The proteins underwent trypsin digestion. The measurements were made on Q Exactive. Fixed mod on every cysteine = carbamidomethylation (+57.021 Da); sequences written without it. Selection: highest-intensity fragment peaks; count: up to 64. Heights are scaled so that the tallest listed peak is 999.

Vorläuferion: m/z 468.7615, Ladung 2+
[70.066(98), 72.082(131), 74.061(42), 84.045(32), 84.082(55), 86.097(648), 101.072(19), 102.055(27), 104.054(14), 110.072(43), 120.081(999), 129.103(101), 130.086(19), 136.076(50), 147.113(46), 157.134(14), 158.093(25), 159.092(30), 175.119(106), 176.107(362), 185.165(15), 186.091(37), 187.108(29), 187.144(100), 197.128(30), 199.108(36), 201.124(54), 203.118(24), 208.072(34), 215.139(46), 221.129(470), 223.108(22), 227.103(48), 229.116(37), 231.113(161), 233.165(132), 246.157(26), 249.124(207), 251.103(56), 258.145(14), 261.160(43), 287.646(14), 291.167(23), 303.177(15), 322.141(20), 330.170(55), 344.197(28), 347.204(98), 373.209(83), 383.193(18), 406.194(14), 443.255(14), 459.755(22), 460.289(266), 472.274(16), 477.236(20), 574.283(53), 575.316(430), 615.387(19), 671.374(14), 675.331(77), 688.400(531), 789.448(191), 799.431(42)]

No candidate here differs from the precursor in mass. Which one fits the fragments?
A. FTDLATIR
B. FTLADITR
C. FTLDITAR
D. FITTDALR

C (FTLDITAR). Counting the matched b and y ions gives 6 for A, 5 for B, 9 for C and 4 for D.

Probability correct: 99%
Fragment ions:
m/z 175.119: y1
m/z 246.157: y2
m/z 347.204: y3
m/z 460.289: y4
m/z 575.316: y5
m/z 688.400: y6
m/z 789.448: y7
m/z 249.124: b2
m/z 477.236: b4
m/z 158.093: y1-NH3
m/z 671.374: y6-NH3
m/z 231.113: b2-H2O
m/z 344.197: b3-H2O
m/z 221.129: a2
m/z 459.755: prec-H2O 2+
m/z 187.144: int(TL-CO)
m/z 197.128: int(TL-H2O)
m/z 201.124: int(LD-CO)
m/z 215.139: int(TL)
m/z 229.116: int(LD)
m/z 330.170: int(TLD)
m/z 443.255: int(TLDI)
m/z 74.061: imm T
m/z 86.097: imm L/I
m/z 120.081: imm F